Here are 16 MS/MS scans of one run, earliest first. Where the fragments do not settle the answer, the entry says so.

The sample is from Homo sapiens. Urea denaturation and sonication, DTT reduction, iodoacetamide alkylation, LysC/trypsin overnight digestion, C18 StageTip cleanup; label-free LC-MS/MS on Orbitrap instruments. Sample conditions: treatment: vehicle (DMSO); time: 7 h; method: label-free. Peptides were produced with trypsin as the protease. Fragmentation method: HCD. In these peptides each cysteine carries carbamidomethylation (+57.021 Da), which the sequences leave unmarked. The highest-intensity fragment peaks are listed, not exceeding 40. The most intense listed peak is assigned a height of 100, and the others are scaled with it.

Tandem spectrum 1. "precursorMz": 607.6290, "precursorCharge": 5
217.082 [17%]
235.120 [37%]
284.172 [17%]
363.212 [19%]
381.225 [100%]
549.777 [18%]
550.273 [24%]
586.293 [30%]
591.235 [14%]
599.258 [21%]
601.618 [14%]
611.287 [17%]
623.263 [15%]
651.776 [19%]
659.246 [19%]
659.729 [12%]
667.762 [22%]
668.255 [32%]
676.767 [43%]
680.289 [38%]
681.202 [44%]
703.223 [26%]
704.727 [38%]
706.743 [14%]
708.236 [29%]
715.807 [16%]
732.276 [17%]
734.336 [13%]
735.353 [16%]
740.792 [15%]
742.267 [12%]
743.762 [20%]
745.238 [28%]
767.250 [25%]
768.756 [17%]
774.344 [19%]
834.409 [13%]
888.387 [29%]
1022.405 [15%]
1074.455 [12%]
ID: TDNAGDQHGGGGGGGGGAGAAGGGGGGENYDDPHK with an iron(III) ion in place of three protons (+52.911 Da) (unlocalised)
Probability: 40%
Lower-ranked matches: anything else - 60%
Marked peaks: b2 217.082, y2 284.172, y3-18 363.212, y3 381.225, y5 611.287, y12(2+) 623.263, y13(2+) 651.776, y14(2+) 680.289, b17(2+) 703.223, y15(2+) 715.807, b19(2+) 767.250, y6 774.344, y7 888.387, y9 1074.455

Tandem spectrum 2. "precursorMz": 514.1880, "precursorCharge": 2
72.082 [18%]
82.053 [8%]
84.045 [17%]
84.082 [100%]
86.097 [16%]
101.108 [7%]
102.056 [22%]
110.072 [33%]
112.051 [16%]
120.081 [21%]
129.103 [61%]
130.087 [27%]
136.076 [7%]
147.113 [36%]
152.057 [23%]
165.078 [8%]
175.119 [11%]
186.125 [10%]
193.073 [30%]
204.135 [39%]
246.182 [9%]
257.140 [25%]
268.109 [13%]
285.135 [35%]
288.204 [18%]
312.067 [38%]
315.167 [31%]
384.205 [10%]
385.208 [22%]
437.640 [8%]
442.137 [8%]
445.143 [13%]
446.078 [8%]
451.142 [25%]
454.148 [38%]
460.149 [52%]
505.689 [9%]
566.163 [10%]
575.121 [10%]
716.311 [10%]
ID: FHVEEEGK, carrying an iron(III) ion in place of three protons (+52.911 Da) at an undetermined site
Probability: 90%
Lower-ranked matches: none in contention
Marked peaks: Imm-V 72.082, Imm-E-18 84.045, Imm-K-17 84.082, Imm-K 101.108, Imm-E 102.056, Imm-H 110.072, Imm-F 120.081, y1-18 129.103, y1-17 130.087, y1 147.113, y2-18 186.125, y2 204.135, a2 257.140, b2 285.135, y3-18 315.167, b3 384.205, b4 566.163

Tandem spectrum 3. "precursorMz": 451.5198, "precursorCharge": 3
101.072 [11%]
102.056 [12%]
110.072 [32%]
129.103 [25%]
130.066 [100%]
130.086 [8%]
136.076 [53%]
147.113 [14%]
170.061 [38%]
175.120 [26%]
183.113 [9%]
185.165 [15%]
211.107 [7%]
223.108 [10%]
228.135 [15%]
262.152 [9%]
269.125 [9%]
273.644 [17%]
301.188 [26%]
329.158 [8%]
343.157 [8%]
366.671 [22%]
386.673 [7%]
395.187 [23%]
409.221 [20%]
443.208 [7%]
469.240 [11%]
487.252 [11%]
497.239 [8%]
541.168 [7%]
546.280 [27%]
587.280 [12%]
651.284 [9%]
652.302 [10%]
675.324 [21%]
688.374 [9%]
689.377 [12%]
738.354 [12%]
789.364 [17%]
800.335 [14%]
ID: unknown

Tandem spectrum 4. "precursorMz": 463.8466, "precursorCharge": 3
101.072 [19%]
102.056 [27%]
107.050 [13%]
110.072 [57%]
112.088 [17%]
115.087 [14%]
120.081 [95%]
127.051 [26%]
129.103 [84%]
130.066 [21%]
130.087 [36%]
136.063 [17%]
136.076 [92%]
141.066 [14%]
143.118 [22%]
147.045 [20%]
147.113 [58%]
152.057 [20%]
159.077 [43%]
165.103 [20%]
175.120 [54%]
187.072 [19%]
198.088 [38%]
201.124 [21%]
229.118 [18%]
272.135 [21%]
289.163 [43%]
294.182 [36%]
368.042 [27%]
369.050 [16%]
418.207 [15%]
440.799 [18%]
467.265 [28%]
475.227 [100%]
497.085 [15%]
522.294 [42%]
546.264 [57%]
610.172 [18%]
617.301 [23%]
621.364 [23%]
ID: DAQELYAAGENR with an iron(III) ion in place of three protons (+52.911 Da); the site is not settled
Probability: 90%
Lower-ranked matches: none in contention
Taxon: Homo sapiens
Marked peaks: Imm-Q 101.072, Imm-E 102.056, Imm-R-17 112.088, Imm-Y 136.076, y1 175.120, y2-17 272.135, y2 289.163, b3 368.042, y3 418.207, y4 475.227, b4 497.085, y5 546.264, b5 610.172, y6 617.301

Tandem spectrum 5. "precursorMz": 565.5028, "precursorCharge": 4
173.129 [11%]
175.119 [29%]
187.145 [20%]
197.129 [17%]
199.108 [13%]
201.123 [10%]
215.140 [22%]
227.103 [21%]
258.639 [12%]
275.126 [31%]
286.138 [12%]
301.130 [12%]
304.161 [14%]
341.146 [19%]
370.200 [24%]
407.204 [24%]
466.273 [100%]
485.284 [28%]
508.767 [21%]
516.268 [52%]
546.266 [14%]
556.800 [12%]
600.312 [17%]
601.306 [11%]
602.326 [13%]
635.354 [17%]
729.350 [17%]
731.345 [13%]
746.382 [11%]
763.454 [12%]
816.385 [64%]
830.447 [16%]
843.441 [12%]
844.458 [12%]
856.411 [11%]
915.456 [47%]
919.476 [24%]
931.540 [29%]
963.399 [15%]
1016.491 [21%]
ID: not identified

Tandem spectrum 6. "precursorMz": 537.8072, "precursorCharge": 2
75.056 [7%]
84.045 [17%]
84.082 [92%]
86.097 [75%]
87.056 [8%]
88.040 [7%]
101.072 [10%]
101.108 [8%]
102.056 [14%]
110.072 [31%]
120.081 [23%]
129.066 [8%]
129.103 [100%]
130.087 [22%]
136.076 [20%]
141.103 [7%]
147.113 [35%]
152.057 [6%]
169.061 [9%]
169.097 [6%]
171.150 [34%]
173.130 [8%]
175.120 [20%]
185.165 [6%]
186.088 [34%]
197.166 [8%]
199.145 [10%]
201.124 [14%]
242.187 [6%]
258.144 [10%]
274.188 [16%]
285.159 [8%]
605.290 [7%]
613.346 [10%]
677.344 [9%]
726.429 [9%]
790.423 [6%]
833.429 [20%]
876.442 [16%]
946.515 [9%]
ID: KLTVEDLEK
Probability: 70%
Lower-ranked matches: anything else - 30%
Marked peaks: Imm-E-18 84.045, Imm-K-17 84.082, Imm-L/I 86.097, Imm-D 88.040, a1 101.108, Imm-E 102.056, y1-18 129.103, y1-17 130.087, y1 147.113, b2 242.187, y2-18 258.144, y7 833.429, y8 946.515

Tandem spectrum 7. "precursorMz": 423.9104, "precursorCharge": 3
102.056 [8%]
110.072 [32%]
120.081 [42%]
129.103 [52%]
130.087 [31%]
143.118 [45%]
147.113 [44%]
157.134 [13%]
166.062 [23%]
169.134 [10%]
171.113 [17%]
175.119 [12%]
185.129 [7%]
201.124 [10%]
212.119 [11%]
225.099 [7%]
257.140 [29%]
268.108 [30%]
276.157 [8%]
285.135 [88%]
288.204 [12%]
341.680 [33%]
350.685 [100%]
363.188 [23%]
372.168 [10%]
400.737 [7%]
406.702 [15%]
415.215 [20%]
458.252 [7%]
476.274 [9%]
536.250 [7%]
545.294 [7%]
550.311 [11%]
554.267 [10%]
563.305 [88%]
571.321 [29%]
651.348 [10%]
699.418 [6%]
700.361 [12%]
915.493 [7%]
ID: AVALDTKGPEIR
Probability: 98%
Lower-ranked matches: none in contention
Taxon: Homo sapiens | Cleavage: one end was not made by the enzyme
Marked peaks: Imm-E 102.056, a2 143.118, b2 171.113, y1 175.119, y2 288.204, y7(2+) 400.737, y8(2+) 458.252, y10(2+) 550.311, y5 571.321, y6 699.418, y8 915.493

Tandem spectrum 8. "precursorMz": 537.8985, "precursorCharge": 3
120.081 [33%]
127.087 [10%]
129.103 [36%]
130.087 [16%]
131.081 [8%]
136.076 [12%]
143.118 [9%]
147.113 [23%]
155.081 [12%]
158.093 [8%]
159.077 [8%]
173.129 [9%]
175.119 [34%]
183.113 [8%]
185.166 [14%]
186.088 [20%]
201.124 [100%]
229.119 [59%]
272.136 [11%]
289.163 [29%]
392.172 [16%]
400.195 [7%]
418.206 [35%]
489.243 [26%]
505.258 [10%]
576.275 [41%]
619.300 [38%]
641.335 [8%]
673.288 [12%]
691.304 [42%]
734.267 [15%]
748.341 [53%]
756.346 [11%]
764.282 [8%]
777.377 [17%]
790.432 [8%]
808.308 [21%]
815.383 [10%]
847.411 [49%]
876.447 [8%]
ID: VLGTSPEAIDSAENR plus an iron(III) ion in place of three protons (+52.911 Da), site not determined
Probability: 90%
Lower-ranked matches: none in contention
Taxon: Homo sapiens
Marked peaks: y1-17 158.093, y1 175.119, a2 185.166, y2-17 272.136, y2 289.163, y3-18 400.195, y3 418.206, y4 489.243, y5 576.275, y6-18 673.288, y6 691.304, b8 808.308

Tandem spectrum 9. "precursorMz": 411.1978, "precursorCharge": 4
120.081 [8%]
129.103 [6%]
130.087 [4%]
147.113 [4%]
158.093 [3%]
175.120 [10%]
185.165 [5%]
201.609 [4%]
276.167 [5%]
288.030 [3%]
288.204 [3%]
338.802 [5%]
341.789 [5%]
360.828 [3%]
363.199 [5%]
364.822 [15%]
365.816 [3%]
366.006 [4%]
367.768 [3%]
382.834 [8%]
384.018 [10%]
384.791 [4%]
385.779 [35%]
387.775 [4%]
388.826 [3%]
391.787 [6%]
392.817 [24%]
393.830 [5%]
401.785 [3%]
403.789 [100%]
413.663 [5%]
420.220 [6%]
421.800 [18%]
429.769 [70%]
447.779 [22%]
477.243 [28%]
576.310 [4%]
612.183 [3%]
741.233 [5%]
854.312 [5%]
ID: KSDIDEIVLVGGSTR plus an iron(III) ion in place of three protons (+52.911 Da), site not determined
Probability: 90%
Lower-ranked matches: none in contention
Taxon: Homo sapiens
Marked peaks: y1-17 158.093, y1 175.120, y4-18(2+) 201.609, y2 276.167, y3 363.199, y4 420.220, y5 477.243, y6 576.310, b5 612.183, b6 741.233, b7 854.312

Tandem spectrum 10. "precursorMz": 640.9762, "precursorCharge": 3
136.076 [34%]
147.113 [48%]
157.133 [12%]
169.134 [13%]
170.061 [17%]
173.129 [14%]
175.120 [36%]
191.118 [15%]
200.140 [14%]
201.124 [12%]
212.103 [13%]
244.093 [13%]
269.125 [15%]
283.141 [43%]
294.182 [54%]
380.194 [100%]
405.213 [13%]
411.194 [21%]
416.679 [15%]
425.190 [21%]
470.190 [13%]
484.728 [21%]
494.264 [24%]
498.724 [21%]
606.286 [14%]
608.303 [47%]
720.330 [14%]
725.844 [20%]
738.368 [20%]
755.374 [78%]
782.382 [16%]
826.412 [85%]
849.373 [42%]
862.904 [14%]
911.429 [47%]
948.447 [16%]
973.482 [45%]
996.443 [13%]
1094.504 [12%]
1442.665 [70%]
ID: VPD[Dehydrated]GKPENEFAFNAEFK
Probability: 80%
Lower-ranked matches: anything else - 20%
Marked peaks: y1 147.113, a2 169.134, internal EN 244.093, internal D[Dehydrated]GK 283.141, y2 294.182, internal PD[Dehydrated]GK 380.194, y3-18 405.213, internal PENE 470.190, y4 494.264, internal PD[Dehydrated]GKPE 606.286, y5 608.303, y6 755.374, y7 826.412, y15(2+) 862.904, y16(2+) 911.429, b9 948.447, y8 973.482, y12 1442.665

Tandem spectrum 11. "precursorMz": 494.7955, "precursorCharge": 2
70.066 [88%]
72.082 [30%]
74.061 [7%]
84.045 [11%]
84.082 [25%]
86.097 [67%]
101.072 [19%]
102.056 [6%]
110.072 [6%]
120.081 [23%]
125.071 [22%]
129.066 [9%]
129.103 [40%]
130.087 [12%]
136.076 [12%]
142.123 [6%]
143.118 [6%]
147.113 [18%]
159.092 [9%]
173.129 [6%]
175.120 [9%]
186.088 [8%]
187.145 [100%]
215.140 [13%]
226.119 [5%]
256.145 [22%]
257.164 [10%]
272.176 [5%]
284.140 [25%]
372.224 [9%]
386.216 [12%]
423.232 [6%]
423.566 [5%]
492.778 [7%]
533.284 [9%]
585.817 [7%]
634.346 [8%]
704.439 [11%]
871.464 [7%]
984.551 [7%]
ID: AGGVMTVLIK
Probability: 70%
Lower-ranked matches: anything else - 30%
Marked peaks: Imm-V 72.082, Imm-T 74.061, Imm-K-17 84.082, Imm-L/I 86.097, a2 101.072, b2 129.066, y1-18 129.103, y1-17 130.087, y1 147.113, b3 186.088, y6 704.439

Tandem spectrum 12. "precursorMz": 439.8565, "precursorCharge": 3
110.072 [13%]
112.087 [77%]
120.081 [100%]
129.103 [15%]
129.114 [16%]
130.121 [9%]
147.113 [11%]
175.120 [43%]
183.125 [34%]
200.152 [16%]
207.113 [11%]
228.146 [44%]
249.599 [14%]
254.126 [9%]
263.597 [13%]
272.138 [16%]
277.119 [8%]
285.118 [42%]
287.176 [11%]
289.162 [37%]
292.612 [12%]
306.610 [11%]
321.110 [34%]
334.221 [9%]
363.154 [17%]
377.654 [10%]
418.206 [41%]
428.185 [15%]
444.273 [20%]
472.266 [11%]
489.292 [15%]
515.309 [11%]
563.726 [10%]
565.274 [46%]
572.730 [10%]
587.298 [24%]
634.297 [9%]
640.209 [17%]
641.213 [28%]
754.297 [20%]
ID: RAPFDLFENR with an iron(III) ion in place of three protons (+52.911 Da) (unlocalised)
Probability: 90%
Lower-ranked matches: none in contention
Taxon: Homo sapiens
Marked peaks: Imm-R-17 112.087, Imm-F 120.081, a1 129.114, y1 175.120, a2 200.152, b2 228.146, y2-17 272.138, internal FE 277.119, y2 289.162, y3 418.206, a4 444.273, b4 472.266, y4 565.274, b5 640.209

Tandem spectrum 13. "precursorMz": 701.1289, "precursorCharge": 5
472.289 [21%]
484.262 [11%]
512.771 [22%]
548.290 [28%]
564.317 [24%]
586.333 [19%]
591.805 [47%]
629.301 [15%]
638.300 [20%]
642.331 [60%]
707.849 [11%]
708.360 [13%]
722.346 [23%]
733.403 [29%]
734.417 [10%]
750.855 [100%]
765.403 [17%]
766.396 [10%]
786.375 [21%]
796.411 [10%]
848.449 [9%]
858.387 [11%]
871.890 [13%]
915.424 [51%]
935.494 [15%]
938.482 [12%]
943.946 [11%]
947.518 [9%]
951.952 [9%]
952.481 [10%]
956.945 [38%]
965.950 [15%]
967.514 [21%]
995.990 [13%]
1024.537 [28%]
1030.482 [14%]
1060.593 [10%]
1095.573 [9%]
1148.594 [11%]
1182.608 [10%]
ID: GLTEGLHGFHVHEFGD[Dehydrated]NTAGCTSAGPHFNPLSR
Probability: 75%
Lower-ranked matches: GLTEGLHGFHVHEFGDNT[Dehydrated]AGCTSAGPHFNPLSR - 5%; anything else - 20%
The doubt is over which residue is modified.
Marked peaks under the best match: y4 472.289, y8(2+) 484.262, y9(2+) 512.771, y10(2+) 548.290, y5 586.333, y11(2+) 591.805, y12(2+) 642.331, b13(2+) 707.849, y13(2+) 722.346, y6 733.403, y14(2+) 750.855, y15(2+) 786.375, b17(2+) 915.424, b18-18(2+) 956.945, b18(2+) 965.950, y8 967.514, y9 1024.537, y10 1095.573, b11 1148.594, y11 1182.608

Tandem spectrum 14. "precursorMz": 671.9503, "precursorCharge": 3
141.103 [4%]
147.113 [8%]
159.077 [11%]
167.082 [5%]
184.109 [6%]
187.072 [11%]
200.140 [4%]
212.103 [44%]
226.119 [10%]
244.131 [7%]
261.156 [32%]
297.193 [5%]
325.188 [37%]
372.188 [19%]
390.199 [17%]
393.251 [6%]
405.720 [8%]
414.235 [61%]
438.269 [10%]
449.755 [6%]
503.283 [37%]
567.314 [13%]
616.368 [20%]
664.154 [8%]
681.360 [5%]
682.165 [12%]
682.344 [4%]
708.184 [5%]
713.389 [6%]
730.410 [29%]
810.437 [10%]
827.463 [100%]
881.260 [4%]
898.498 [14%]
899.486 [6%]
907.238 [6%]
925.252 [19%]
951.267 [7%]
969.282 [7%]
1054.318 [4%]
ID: DATNVGDEGGFAPNILENK plus an iron(III) ion in place of three protons (+52.911 Da), site not determined
Probability: 90%
Lower-ranked matches: none in contention
Taxon: Homo sapiens
Marked peaks: y1 147.113, a2 159.077, internal PN-28 184.109, b2 187.072, internal PN 212.103, y2-17 244.131, y2 261.156, internal PNI 325.188, y3-18 372.188, y3 390.199, y7-17(2+) 405.720, y7(2+) 414.235, internal PNIL 438.269, y8(2+) 449.755, y4 503.283, internal PNILE 567.314, y5 616.368, internal PNILEN 681.360, b7-18 708.184, y6-17 713.389, y6 730.410, y7-17 810.437, y7 827.463, y8 898.498, b10-18 951.267, b10 969.282

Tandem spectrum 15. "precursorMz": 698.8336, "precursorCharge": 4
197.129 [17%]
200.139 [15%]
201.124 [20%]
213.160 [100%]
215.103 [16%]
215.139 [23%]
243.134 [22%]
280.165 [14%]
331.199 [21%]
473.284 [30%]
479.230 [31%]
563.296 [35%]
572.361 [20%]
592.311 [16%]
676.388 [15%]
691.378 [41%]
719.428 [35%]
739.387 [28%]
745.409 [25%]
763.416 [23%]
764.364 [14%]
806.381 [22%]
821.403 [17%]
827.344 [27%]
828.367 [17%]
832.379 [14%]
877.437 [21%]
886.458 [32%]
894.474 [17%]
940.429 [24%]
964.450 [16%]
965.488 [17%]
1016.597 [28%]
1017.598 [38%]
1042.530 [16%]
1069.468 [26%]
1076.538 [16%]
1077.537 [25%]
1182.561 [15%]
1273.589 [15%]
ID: HTGPGILSMANAGPNTN[Deamidated]GSQFFICTAK
Probability: 75%
Lower-ranked matches: anything else - 25%
Marked peaks: y2-18 200.139, y2-17 201.124, y4 479.230, b6 563.296, y5 592.311, b7 676.388, y6 739.387, b8-18 745.409, b8 763.416, y7 886.458, b10 965.488, y11 1273.589

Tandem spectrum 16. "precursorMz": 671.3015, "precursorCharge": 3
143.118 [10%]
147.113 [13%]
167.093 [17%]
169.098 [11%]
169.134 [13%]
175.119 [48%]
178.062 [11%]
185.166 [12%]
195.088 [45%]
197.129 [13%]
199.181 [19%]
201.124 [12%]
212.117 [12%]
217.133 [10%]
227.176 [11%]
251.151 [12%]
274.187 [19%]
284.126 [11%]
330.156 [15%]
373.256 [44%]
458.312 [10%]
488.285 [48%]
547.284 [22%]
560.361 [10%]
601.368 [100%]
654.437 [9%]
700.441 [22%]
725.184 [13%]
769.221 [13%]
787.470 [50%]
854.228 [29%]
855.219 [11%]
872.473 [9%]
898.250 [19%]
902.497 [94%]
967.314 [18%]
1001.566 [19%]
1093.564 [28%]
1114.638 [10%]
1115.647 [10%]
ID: GHYTEGAELVDSVLDVVR and an iron(III) ion in place of three protons (+52.911 Da), position not fixed by the fragments
Probability: 90%
Lower-ranked matches: none in contention
Marked peaks: a2 167.093, y1 175.119, b2 195.088, y2 274.187, a3 330.156, y3 373.256, y4 488.285, y5 601.368, y6 700.441, b7 769.221, y7 787.470, b8 898.250, y8 902.497, y9 1001.566, y10 1114.638, y10 13C 1115.647